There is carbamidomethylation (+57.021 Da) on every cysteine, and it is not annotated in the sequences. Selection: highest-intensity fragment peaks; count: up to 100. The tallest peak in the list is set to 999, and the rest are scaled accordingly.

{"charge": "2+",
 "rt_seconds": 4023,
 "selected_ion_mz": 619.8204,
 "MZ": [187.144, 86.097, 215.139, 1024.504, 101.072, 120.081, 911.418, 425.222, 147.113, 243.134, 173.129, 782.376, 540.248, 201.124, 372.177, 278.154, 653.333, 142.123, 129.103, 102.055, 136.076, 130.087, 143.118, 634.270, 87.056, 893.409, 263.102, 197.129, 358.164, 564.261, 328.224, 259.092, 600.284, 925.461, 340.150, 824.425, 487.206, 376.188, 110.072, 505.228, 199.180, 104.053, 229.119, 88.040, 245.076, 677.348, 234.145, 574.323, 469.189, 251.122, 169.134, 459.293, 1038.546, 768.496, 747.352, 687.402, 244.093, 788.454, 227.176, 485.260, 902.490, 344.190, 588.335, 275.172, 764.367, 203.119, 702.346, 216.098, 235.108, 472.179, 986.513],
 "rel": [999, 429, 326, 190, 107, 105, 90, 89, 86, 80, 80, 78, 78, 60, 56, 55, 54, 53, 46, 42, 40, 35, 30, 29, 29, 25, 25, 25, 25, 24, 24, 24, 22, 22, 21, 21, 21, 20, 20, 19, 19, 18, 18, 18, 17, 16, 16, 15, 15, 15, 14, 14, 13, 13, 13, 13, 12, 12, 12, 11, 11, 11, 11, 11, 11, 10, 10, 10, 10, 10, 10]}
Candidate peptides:
  TILEEIDFMK [secure]
Modified residues: none
Formula: C56H91N11O18S
Error: -0.1 ppm
Order not shown by the fragments: T1-I2
Labelled peaks:
  86.097 immonium L/I
  88.040 immonium D
  102.055 immonium E
  104.053 immonium M
  120.081 immonium F
  129.103 y1-H2O
  130.087 y1-NH3
  147.113 y1
  187.144 a2
  197.129 b2-H2O
  199.180 int. IL-CO
  201.124 int. ID-CO
  215.139 b2
  227.176 int. IL
  229.119 int. ID
  235.108 int. DF-CO
  243.134 int. LE
  259.092 int. EE
  263.102 int. DF
  278.154 y2
  328.224 b3
  340.150 int. EID-H2O
  358.164 int. EID
  372.177 int. LEE
  376.188 int. IDF
  425.222 y3
  485.260 int. ILEE
  487.206 int. EEID
  505.228 int. EIDF
  540.248 y4
  653.333 y5
  764.367 y6-H2O
  782.376 y6
  893.409 y7-H2O
  911.418 y7
  1024.504 y8
Probably co-isolated: NNDQISALTNTLDALQK/3 at m/z 620.32, with y2 275.172, y4 459.293, b4 472.179, y5 574.323, y6 687.402, y7 788.454, y8 902.490

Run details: enzyme=trypsin. Tandem mass spectra were obtained by HCD.